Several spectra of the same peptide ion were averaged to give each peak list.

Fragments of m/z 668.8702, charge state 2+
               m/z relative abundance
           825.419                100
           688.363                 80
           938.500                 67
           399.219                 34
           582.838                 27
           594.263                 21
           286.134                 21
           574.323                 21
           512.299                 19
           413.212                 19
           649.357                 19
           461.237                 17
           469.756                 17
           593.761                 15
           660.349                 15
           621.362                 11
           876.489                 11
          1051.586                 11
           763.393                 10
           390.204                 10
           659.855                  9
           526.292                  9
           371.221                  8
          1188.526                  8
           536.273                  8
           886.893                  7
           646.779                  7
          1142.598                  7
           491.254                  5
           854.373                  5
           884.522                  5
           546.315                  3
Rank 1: GDLILHNLASGAR [0.99]
Calculated mass: 1335.7259 Da; Bond coverage: 8 of 12; Residues the ladder does not order: G1-D2, S10-R13
Fragment annotation: {"825.419": "y8", "688.363": "y7", "938.500": "y9", "399.219": "b4", "582.838": "y11++", "286.134": "b3", "574.323": "y6", "512.299": "b5", "413.212": "y8++", "649.357": "b6", "461.237": "y5", "469.756": "y9++", "660.349": "parent-NH3++", "621.362": "a6", "876.489": "b8", "1051.586": "y10", "763.393": "b7", "390.204": "y4", "659.855": "parent-H2O++", "526.292": "y10++", "371.221": "a4"}

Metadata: Taxonomy: Zea mays. Fragmentation = CID.